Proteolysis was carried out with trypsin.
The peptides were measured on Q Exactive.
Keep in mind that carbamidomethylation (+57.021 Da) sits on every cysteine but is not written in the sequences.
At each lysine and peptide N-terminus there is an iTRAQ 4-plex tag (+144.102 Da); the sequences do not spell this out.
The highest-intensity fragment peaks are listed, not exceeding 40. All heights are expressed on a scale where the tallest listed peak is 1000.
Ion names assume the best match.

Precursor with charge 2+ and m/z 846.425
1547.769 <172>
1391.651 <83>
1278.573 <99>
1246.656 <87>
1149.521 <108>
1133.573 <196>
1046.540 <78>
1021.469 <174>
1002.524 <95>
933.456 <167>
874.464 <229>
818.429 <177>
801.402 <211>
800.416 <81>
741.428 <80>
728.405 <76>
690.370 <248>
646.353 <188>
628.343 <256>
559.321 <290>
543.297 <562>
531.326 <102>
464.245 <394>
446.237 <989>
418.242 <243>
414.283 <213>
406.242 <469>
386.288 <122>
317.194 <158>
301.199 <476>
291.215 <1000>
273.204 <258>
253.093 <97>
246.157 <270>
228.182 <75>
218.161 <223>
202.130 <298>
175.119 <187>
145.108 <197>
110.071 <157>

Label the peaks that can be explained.
175.119 y1 +R, 464.245 y4 +STT, 1021.469 y9, 1149.521 y10 +Q, 1278.573 y11 +E, 1391.651 y12 +L, 202.130 b1 +G, 301.199 b2 +V, 414.283 b3 +L, 728.405 b6 +EQG, 446.237 y4-H2O, 273.204 a2, 386.288 a3, 145.108 intact tag

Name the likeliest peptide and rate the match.
GVLEQGWQADSTTR - almost certain, 99%

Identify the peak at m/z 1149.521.
What appears at m/z 1149.521 is y10, namely the last 10 residues (QGWQADSTTR), charge 1+.

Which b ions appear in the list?
b1, b2, b3 and b6.

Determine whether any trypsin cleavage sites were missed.
Missed cleavages: none.